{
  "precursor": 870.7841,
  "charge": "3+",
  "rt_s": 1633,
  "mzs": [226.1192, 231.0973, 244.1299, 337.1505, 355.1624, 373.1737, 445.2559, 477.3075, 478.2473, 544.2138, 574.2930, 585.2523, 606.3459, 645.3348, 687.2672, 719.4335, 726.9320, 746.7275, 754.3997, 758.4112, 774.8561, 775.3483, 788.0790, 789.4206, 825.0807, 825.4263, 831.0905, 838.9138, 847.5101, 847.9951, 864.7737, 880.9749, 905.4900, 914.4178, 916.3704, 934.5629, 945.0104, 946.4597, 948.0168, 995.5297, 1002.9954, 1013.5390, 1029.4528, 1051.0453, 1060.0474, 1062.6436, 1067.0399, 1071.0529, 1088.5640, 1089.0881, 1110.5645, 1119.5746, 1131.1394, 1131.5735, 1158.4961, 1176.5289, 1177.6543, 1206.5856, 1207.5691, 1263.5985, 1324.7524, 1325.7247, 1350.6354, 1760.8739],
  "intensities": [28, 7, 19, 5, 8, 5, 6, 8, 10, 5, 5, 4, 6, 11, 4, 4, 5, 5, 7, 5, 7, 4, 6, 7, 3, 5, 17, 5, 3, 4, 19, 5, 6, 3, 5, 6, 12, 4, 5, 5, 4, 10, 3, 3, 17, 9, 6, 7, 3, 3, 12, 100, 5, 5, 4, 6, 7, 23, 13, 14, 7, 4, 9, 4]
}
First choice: [Acetyl]-SDKPDMAEIEKFDKSKLKKTET
Match confidence: 98%
Explained intensity: 52%
Backbone bonds with an ion: 15 of 21
Species: Homo sapiens
Observed mass: 2609.330 Da
Stretches of unproven order: S1-D2, A7-E8, F12-D13, K19-T22
Peak assignments: [(231.0973, "y2-H2O+"), (244.1299, "int DK"), (355.1624, "b3-H2O+"), (373.1737, "b3+"), (478.2473, "y4+"), (585.2523, "b5+"), (606.3459, "y5+"), (719.4335, "y6+"), (726.9320, "y12++"), (746.7275, "y19+++"), (774.8561, "b13++"), (789.4206, "y20+++"), (847.5101, "y7+"), (847.9951, "y14++"), (864.7737, "precursor-H2O+++"), (916.3704, "b8+"), (934.5629, "y8+"), (946.4597, "b16++"), (948.0168, "y16++"), (1002.9954, "b17++"), (1013.5390, "y17++"), (1029.4528, "b9+"), (1062.6436, "y9+"), (1067.0399, "b18++"), (1071.0529, "y18++"), (1110.5645, "y19-H2O++"), (1119.5746, "y19++"), (1158.4961, "b10+"), (1324.7524, "y11+")]

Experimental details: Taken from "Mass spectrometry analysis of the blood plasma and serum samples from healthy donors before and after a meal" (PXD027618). In terms of species, the sample is from Homo sapiens. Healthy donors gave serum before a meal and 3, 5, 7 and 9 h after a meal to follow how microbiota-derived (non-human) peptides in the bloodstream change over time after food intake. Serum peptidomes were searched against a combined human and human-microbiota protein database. Sample details: material: blood serum; clinical group: healthy; extract: endogenous peptides (below 10 kDa ultrafiltrate, C18 desalted). No protease step here; the peptides were measured undigested. Measured on Q Exactive HF.